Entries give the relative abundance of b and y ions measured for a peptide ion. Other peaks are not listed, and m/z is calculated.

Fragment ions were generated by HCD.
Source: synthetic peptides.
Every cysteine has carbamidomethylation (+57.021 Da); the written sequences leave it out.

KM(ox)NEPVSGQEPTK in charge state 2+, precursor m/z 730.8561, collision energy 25
345.213 50 y3
519.223 50 b4
666.809 50 y12^2
942.489 100 y9
1116.499 25 b10

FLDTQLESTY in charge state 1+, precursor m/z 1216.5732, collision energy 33
182.081 8 y1
261.160 90 b2
283.129 12 y2
370.161 8 y3
376.187 100 b3
477.234 71 b4
499.203 4 y4
605.293 88 b5
612.288 8 y5
718.377 50 b6
847.420 14 b7
934.452 3 b8

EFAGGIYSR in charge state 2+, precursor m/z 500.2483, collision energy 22
175.119 5 y1
262.151 23 y2
277.118 27 b2
298.164 2 y5^2
326.674 5 y6^2
348.155 7 b3
362.193 35 y7^2
405.177 2 b4
425.214 100 y3
435.727 7 y8^2
538.298 21 y4
575.282 2 b6
595.320 40 y5
652.341 86 y6
723.378 74 y7

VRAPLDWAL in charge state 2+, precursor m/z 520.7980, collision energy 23
132.102 37 y1
203.139 44 y2
256.177 3 b2
326.692 2 b6^2
327.214 4 b3
389.218 7 y3
419.732 81 b7^2
455.251 82 b8^2
537.351 12 b5
652.378 55 b6
714.382 2 y6
785.419 4 y7
838.457 100 b7
909.494 74 b8

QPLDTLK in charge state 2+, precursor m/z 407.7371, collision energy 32
147.113 100 y1
226.119 5 b2
260.197 25 y2
295.181 3 y5^2
343.708 9 y6^2
361.245 22 y3
476.271 41 y4
589.356 33 y5
668.361 5 b6
686.408 5 y6

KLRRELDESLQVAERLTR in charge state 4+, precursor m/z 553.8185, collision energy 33
175.119 86 y1
273.180 14 y4^2
342.219 14 b5^2
456.275 100 b7^2
520.796 14 b8^2
543.325 57 y9^2
553.628 29 y14^3
564.312 14 b9^2
586.841 29 y10^2
620.854 29 b10^2
651.362 71 y11^2
684.883 29 b11^2

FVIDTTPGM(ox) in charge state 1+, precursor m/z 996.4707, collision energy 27
166.053 5 y1
223.075 6 y2
247.144 6 b2
320.127 100 y3
360.228 2 b3
421.175 16 y4
475.255 6 b4
522.223 1 y5
576.303 4 b5
637.250 1 y6
677.350 6 b6
750.334 2 y7

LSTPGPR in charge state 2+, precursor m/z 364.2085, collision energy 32
175.119 10 y1
201.123 10 b2
213.627 55 y4^2
264.150 2 y5^2
272.172 14 y2
329.193 30 y3
426.246 100 y4
527.294 20 y5
614.326 38 y6

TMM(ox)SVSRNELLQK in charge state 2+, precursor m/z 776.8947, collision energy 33
147.113 83 y1
233.095 40 b2
275.171 78 y2
380.131 15 b3
388.255 59 y3
462.207 5 b8^2
467.163 5 b4
501.340 21 y4
526.729 60 b9^2
566.231 5 b5
583.271 31 b10^2
639.813 5 b11^2
660.851 31 y11^2
726.371 15 y12^2
744.425 6 y6
809.364 8 b7
900.526 9 y7
923.407 9 b8
987.558 36 y8
1052.450 77 b9
1086.627 12 y9
1165.534 73 b10
1173.659 38 y10
1278.618 100 b11
1320.694 14 y11
1406.677 27 b12

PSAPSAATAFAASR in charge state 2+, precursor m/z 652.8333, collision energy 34
175.119 5 y1
185.092 34 b2
256.129 42 b3
262.151 3 y2
333.188 4 y3
353.182 3 b4
404.225 7 y4
440.214 2 b5
511.251 2 b6
525.272 40 y11^2
551.294 14 y5
560.791 8 y12^2
582.288 1 b7
622.331 17 y6
723.378 31 y7
794.416 30 y8
865.453 21 y9
952.485 32 y10
1049.537 100 y11
1120.575 14 y12
1207.607 19 y13

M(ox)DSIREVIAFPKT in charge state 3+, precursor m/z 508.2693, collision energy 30
120.066 20 y1
246.644 2 y4^2
248.160 17 y2
263.070 19 b2
310.147 2 b5^2
338.705 3 y6^2
345.213 100 y3
350.102 3 b3
374.668 30 b6^2
424.203 27 b7^2
480.745 15 b8^2
492.282 26 y4
516.263 10 b9^2
530.811 5 y9^2
563.319 44 y5
587.353 11 y10^2
619.287 3 b5
630.869 27 y11^2
676.403 24 y6
688.383 23 y12^2
748.329 18 b6
847.398 31 b7
960.482 7 b8
1031.519 30 b9
1178.587 7 b10